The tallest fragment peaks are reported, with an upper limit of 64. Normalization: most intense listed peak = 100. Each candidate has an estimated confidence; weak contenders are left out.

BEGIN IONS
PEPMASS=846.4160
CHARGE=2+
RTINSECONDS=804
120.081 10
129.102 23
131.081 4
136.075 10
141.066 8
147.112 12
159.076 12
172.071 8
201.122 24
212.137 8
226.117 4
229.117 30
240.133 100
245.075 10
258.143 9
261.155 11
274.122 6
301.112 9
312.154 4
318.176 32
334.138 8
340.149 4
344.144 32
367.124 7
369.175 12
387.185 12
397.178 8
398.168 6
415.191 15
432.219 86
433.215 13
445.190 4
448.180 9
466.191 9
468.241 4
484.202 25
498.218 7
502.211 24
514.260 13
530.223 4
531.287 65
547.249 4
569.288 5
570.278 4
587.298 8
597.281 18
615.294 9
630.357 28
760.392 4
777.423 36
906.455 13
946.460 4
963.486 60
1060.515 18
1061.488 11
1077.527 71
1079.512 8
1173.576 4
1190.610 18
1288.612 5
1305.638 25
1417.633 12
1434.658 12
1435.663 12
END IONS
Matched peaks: 120.081: imm. F; 129.102: y1-H2O; 131.081: a2; 141.066: b2-H2O; 147.112: y1; 159.076: b2; 172.071: int(NG); 201.122: int(TV); 229.117: int(VE); 240.133: b3-H2O; 245.075: int(ED); 258.143: b3; 261.155: y2; 301.112: int(NGE); 318.176: y3; 334.138: int(GEF); 344.144: int(VED); 369.175: b4-H2O; 387.185: b4; 415.191: y4-NH3; 432.219: y4; 445.190: int(TVED); 448.180: int(NGEF); 484.202: b5-H2O; 502.211: b5; 514.260: y5-NH3; 531.287: y5; 587.298: y11-NH3++; 597.281: b6-H2O; 615.294: b6; 630.357: y6; 760.392: y7-NH3; 777.423: y7; 906.455: y8; 946.460: y9-NH3; 963.486: y9; 1077.527: y10; 1173.576: y11-NH3; 1190.610: y11; 1288.612: y12-NH3; 1305.638: y12
Matches:
  GTVEDINGEFVVNGNK (confidence 0.99)
Modifications: none
Chemical formula: C72H114N20O27
Calculated mass: 1690.8162 Da
Bonds covered: 14 of 15
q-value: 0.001
Species: Dictyostelium discoideum
Measured neutral mass: 1690.817 Da
Order not shown by the fragments: G1-T2

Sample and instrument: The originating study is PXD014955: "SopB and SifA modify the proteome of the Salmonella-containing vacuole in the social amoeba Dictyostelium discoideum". The study's record names Dictyostelium discoideum and Salmonella enterica subsp. enterica serovar Typhimurium str. 14028S. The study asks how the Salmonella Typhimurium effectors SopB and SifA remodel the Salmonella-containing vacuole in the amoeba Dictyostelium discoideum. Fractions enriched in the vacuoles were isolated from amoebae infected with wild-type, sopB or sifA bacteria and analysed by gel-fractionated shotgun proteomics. Sample conditions: fraction: gel slice 7. Proteins were digested with trypsin. Fragmentation by HCD; spectra measured on Q Exactive.